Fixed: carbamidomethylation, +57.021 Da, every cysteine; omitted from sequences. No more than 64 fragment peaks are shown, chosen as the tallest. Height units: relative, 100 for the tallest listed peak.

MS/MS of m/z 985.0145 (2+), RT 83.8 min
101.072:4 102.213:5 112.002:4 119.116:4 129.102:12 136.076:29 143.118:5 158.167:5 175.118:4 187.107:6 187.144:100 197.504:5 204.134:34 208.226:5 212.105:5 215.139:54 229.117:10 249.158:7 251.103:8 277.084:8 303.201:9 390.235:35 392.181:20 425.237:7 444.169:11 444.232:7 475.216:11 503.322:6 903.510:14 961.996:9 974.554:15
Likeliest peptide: TILDYLM(+15.99)EAGLETISVGK (very likely, 90%)
Modifications: oxidation on M7 | Elemental formula: C87H145N19O30S | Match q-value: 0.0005 | Protein: Phosphopentomutase (deoB, A0AAE6M909) | Neutral mass: 1968.014 Da | Residues whose order the peaks leave open: T1-I2, L3-E8, G10-T13, G17-K18
Marked peaks: y1-H2O 129.10 | immonium Y 136.08 | y2-NH3 187.11 | a2 187.14 | y2 204.13 | b2 215.14 | int. LD 229.12 | int. M(+15.99)E 277.08 | y3 303.20 | y4 390.24 | int. LDY 392.18 | b4-H2O 425.24 | y5 503.32 | y9 903.51 | y10 974.55

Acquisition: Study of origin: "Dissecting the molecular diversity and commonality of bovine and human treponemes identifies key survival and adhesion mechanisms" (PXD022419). Sample details: material: cell pellet. Peptides were generated by digestion with trypsin. The mass spectrometer used for acquisition was Q Exactive.